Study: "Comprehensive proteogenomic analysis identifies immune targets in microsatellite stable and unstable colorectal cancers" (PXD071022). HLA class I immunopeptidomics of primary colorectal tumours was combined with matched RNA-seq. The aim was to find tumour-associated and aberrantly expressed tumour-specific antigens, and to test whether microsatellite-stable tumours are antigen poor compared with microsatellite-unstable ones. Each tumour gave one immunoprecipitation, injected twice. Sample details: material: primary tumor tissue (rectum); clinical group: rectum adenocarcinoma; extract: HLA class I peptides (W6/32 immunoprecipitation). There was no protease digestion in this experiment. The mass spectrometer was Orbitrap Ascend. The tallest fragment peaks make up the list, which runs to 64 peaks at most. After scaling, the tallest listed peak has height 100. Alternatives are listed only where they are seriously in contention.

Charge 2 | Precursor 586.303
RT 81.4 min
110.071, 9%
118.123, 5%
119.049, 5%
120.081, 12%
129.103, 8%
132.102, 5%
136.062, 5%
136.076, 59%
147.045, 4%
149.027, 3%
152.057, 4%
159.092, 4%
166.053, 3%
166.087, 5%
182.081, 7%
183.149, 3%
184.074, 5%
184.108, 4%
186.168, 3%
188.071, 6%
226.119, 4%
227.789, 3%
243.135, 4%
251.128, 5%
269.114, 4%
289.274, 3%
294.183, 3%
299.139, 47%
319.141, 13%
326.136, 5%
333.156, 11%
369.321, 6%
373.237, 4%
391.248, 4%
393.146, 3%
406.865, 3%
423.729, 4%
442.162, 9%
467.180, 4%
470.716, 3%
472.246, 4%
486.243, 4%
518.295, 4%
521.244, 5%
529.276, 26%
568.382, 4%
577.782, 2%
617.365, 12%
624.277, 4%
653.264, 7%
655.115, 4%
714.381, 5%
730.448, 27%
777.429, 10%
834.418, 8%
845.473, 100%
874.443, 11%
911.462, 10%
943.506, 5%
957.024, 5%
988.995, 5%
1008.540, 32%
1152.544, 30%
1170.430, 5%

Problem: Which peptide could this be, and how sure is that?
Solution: YYDLVRTEI, 0.99

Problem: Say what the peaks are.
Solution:
y(1)	132.10
y(4)	518.30
y(5)	617.37
y(6)	730.45
y(7)	845.47
y(8)	1008.54
b(3)	442.16
b(7)	911.46
y(2)-H2O	243.14
a(2)	299.14
imm(Y)	136.08

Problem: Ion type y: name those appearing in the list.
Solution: y1, y4, y5, y6, y7 and y8.

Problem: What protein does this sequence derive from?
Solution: Son of sevenless homolog 2 (SOS2, Q07890), residues 199 to 207.

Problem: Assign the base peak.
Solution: m/z 845.473, ion y(7), the last 7 residues (DLVRTEI), charge 1+.